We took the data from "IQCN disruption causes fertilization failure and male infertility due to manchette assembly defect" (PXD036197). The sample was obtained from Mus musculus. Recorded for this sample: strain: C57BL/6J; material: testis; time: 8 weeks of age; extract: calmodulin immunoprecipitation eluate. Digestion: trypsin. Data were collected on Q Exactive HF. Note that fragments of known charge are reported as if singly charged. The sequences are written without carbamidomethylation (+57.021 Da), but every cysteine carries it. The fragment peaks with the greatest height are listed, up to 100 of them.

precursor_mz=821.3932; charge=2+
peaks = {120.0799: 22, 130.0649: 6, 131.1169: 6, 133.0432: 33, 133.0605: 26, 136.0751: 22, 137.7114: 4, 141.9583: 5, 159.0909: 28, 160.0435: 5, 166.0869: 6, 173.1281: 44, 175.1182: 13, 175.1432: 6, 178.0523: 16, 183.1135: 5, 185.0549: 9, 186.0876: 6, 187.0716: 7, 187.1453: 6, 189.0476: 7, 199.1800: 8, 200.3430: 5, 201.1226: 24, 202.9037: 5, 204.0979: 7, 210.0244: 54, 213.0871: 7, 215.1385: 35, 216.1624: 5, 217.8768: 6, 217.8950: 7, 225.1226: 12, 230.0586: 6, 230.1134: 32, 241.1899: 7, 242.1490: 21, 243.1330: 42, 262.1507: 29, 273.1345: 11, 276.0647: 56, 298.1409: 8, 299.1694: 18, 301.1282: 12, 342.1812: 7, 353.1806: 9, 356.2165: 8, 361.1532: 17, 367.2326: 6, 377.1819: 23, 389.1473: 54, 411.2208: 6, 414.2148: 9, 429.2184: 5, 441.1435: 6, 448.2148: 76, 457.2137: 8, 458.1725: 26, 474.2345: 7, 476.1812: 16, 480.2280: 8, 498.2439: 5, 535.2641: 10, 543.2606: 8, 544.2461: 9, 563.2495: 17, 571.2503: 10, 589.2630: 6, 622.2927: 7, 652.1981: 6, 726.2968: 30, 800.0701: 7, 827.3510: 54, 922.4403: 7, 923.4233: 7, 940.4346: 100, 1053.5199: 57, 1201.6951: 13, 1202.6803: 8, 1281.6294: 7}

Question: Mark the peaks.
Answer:
133.04	imm(C(cam))
136.08	imm(Y)
173.13	a2
175.12	y1
183.11	b2-H2O
187.07	int(GE)
187.15	int(LT-CO)
201.12	b2
215.14	int(LT)
262.15	y2
276.06	int(CD)
361.15	b3
389.15	int(LCD)
448.21	y4
458.17	b4-H2O
476.18	b4
571.25	b5-H2O
589.26	b5
726.30	y6
827.35	y7
940.43	y8
1053.52	y9
1281.63	y11

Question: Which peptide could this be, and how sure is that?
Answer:
#1 SLCDLILTYDGESR (confidence 0.99)

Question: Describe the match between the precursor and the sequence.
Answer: The error is +0.2 ppm relative to the theoretical m/z of 821.3931.

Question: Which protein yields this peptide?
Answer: Steroid 17-alpha-hydroxylase/17,20 lyase (Cyp17a1, P27786), residues 151 to 164.